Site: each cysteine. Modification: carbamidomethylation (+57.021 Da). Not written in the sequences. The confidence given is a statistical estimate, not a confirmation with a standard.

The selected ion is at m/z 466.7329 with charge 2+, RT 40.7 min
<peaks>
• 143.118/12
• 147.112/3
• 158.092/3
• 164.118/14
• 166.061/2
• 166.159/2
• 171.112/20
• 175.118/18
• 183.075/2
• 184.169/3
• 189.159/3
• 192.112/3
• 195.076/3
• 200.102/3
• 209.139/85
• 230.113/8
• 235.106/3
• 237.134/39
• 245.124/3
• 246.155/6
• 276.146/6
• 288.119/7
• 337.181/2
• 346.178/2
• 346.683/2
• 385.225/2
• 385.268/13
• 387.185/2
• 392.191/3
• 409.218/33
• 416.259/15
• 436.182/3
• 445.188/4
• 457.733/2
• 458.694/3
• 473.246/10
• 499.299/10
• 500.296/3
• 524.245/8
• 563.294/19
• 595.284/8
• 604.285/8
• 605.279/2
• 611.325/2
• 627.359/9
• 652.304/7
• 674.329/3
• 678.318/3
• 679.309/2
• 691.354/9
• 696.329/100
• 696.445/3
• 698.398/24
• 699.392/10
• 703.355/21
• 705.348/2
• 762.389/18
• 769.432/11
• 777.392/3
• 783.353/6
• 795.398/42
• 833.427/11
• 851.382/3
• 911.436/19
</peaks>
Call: HVTADFSR 99%
PTMs: none
Theoretical neutral mass: 931.4512 Da
Error: +0.1 ppm
Share of listed intensity explained: 51%
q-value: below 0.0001
Source protein: Short-chain dehydrogenase (Bd0327, Q6MQX5)
Residues: 45-52
Taxon: Bdellovibrio bacteriovorus
Precursor neutral mass: 931.451 Da
Residues the ladder does not order: F6-S7
Fragment assignments:
158.09	y_1-NH3
175.12	y_1
209.14	a_2
235.11	int(FS)
237.13	b_2
245.12	y_2-NH3
288.12	int(TAD)
387.19	int(VTAD)
392.19	y_3-NH3
409.22	b_4
524.25	b_5
595.28	y_5
678.32	y_6-H2O
679.31	y_6-NH3
696.33	y_6
777.39	y_7-H2O
795.40	y_7
Probable second peptide in the scan: VAAQM(+15.99)GLAR, 2+, precursor 466.75. Ions: b_2 171.11, y_2 246.16, y_4 416.26, y_5 563.29, y_6 691.35, y_7 762.39, y_8 833.43

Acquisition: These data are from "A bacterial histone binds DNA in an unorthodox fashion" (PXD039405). Recorded for this sample: organism: Bdellovibrio bacteriovorus; material: cells; extract: whole cell extract; method: Q Exactive, HCD, 120 min gradient. The proteins had been digested by trypsin. Which fragmentation method? HCD.